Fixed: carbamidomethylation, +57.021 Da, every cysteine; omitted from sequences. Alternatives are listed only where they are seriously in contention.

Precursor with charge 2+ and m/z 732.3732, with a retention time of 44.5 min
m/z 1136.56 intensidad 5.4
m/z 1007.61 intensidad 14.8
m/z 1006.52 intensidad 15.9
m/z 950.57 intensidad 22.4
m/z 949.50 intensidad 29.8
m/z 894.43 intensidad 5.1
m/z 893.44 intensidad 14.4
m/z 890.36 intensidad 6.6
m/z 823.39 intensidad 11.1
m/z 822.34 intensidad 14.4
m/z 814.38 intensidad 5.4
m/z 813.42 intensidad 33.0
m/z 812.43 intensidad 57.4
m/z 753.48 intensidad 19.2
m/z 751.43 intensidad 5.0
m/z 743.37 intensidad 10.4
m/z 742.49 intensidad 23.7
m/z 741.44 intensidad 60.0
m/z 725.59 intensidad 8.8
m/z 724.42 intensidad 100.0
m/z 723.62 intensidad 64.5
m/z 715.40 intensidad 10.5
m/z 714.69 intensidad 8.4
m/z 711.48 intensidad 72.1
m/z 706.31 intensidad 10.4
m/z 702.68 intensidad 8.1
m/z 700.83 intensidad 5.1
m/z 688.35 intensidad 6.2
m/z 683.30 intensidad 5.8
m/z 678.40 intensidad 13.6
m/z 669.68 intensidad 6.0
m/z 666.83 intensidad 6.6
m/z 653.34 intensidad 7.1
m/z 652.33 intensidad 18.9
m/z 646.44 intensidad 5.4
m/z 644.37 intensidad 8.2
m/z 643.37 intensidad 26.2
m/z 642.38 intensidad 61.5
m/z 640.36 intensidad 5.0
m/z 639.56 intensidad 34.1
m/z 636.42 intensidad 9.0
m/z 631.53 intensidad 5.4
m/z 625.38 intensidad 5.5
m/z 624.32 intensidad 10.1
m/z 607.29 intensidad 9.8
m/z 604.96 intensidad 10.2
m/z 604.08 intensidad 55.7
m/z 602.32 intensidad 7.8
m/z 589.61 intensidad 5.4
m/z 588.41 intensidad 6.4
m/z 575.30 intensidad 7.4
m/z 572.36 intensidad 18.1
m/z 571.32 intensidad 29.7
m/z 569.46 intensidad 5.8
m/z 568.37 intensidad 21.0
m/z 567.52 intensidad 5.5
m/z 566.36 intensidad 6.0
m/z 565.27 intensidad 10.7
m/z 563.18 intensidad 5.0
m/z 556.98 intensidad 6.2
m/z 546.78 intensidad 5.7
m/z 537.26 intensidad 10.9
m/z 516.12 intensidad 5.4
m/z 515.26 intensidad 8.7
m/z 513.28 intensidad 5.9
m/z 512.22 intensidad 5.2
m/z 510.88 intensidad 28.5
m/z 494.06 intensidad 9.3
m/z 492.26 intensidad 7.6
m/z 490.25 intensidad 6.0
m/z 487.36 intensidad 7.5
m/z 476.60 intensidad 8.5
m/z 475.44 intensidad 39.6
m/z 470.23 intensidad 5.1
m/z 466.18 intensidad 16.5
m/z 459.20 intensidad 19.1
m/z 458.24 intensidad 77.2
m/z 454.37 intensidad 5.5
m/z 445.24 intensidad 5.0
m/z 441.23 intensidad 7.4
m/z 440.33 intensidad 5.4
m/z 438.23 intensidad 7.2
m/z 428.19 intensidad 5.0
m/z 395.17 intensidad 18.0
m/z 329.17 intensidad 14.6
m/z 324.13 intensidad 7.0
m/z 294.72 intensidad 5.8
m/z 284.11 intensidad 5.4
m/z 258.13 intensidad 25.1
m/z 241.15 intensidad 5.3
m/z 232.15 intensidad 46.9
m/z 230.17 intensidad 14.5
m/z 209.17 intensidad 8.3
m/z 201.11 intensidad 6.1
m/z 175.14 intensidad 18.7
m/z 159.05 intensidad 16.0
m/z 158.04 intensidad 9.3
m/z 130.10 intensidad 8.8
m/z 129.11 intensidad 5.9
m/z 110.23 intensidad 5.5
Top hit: WAAGEHAVALPEGR, probability 0.99
Precursor mass error: +0.1 ppm | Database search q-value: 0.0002
Annotated peaks: 175.14 -> y1; 232.15 -> y2; 458.24 -> y4; 571.32 -> y5; 642.38 -> y6; 741.44 -> y7; 812.43 -> y8; 949.50 -> y9; 475.44 -> y9²⁺; 568.37 -> y11²⁺; 604.08 -> y12²⁺; 639.56 -> y13²⁺; 258.13 -> b2; 329.17 -> b3; 515.26 -> b5; 652.33 -> b6; 822.34 -> b8; 893.44 -> b9; 1006.52 -> b10; 440.33 -> y4-H2O; 441.23 -> y4-NH3; 230.17 -> a2; 624.32 -> a6 or y6-H2O; 723.62 -> parent-H2O²⁺; 110.23 -> immonium H; 459.20 -> y4 iso1; 643.37 -> y6 iso1; 653.34 -> b6 iso1; 742.49 -> y7 iso1; 813.42 -> y8 iso1; 894.43 -> b9 iso1; 950.57 -> y9 iso1

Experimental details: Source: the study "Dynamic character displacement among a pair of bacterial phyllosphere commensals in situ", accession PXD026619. Organisms in this study: Rhizobium sp. Leaf68 and Sphingomonas sp. Leaf257. Two leaf commensal bacteria, Sphingomonas Leaf257 and Rhizobium Leaf68, were recovered from Arabidopsis phyllosphere after mono- or co-colonization and their proteomes compared. Growth on agar served as a reference to in planta conditions. The aim was to test whether co-occurrence shifts proteome allocation. The peptides come from proteins digested with trypsin. The instrument in this experiment was Orbitrap Fusion; ions were fragmented by HCD. The fragment scans are low resolution (about ±0.5 m/z).